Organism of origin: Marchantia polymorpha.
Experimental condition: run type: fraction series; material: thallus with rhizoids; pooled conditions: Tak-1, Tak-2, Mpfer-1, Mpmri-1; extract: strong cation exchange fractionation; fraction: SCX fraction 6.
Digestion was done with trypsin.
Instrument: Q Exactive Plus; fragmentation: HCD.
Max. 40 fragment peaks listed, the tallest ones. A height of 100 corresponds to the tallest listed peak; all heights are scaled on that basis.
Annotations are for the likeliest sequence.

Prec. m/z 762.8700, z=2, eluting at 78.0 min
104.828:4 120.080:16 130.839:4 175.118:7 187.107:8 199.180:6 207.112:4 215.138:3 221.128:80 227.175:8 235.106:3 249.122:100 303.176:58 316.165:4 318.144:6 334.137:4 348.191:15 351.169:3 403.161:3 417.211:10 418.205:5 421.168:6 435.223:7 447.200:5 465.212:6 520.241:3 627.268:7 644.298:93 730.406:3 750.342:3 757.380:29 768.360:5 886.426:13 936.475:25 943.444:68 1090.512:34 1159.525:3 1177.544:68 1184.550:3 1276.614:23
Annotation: b2 (249.12), y5 (644.30), a2 (221.13), y10 (1177.54), y8 (943.44), y2 (303.18), y9 (1090.51), y6 (757.38), y11 (1276.61), imm. F (120.08), b3 (348.19), y7 (886.43), b4-18 (417.21), int VS (187.11), y1 (175.12), b4 (435.22), y5-17 (627.27), int SFGE (421.17), y3 (418.21), b7 (768.36), int FGE (334.14), int SF-28 (207.11), int SF (235.11), y10-18 (1159.53), b7-18 (750.34)
Rank 1: TFVSFGEIPEDQR (0.99)
Molecular formula: C68H101N17O23; Mass error: -0.1 ppm; Matched intensity: 89%; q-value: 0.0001; Order taken from the database: T1-F2, P9-E10